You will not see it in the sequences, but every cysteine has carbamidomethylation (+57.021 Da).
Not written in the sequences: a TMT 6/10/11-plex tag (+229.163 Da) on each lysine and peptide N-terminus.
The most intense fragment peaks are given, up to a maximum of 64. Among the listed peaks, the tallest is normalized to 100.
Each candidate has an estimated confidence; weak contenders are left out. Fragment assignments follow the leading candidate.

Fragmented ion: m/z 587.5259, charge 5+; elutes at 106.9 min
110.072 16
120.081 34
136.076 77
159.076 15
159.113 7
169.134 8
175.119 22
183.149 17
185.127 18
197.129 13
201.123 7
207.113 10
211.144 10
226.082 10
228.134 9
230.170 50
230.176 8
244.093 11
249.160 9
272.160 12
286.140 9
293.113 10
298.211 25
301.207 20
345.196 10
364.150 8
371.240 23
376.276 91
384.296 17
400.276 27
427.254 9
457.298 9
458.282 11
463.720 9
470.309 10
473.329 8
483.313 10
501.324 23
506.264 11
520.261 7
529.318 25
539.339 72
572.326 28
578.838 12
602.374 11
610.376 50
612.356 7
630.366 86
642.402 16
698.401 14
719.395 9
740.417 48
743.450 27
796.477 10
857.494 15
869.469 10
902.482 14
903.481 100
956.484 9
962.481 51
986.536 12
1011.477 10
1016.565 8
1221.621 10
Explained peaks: 376.276 is y1, 539.339 is y2, 610.376 is y3, 796.477 is y5, 869.469 is y13 2+, 301.207 is b1, 400.276 is b2, 501.324 is b3, 630.366 is b4, 743.450 is b5, 857.494 is b6, 986.536 is b7, 956.484 is b15 2+, 483.313 is b3-H2O, 612.356 is b4-H2O, 473.329 is a3, 602.374 is a4, 183.149 is internal-PL-CO, 201.123 is internal-VT, 211.144 is internal-PL, 226.082 is internal-NE-H2O, 228.134 is internal-LN, 244.093 is internal-NE, 136.076 is immonium Y, 230.170 is cleaved tag
Proposed peptide: AVTELNEPLSNEDRNLLSVAYK
Reliability: 0.99
Formula: C123[13C]8H215N31[15N]2O42
Source protein: 14-3-3 protein eta (YWHAH, Q04917)
Species: Homo sapiens

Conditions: The sample derives from Homo sapiens. The sample: run type: fraction series; material: cells; fraction: 4. Digestion was done with trypsin. Which instrument and fragmentation? Q Exactive HF and HCD.